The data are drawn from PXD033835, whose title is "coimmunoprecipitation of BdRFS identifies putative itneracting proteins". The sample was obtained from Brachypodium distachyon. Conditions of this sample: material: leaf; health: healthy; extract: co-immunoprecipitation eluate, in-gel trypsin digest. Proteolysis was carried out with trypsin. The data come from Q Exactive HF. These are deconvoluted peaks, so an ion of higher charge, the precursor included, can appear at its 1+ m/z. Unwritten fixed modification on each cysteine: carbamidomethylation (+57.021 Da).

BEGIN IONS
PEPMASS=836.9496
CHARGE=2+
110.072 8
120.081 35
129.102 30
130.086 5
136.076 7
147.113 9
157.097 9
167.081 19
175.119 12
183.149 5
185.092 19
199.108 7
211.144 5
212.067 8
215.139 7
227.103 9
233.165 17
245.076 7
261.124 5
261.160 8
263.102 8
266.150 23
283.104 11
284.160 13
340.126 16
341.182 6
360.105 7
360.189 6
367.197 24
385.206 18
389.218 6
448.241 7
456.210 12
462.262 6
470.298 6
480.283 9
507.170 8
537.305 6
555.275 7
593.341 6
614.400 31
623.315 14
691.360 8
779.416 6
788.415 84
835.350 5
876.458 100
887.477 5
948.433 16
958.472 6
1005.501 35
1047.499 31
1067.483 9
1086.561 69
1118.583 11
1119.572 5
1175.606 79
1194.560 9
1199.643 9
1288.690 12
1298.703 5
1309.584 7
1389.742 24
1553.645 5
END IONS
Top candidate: PSVTLGLEPGEAFTVR (99%)
Chemical formula: C75H121N19O24
Theoretical neutral mass: 1671.8832 Da
Mass error: +0.9 ppm
Explained intensity: 55%
Bond coverage: 10 of 15
Source protein: Carbonic anhydrase (LOC100834303, A0A0Q3GCH7)
Residues: 124-139
Taxon: Brachypodium distachyon
Peptide ends: one end was not made by the enzyme
Order taken from the database: P9-E11, A12-V15
Annotated peaks: 120.08 F immonium, 157.10 a2, 167.08 b2-H2O, 175.12 y1, 185.09 b2, 199.11 internal-EP-CO, 215.14 internal-TL, 227.10 internal-EP, 266.15 b3-H2O, 284.16 b3, 367.20 b4-H2O, 385.21 b4, 480.28 b5-H2O, 537.31 b6-H2O, 593.34 y5, 788.42 y15++, 876.46 y8, 1005.50 y9, 1118.58 y10, 1175.61 y11, 1288.69 y12, 1389.74 y13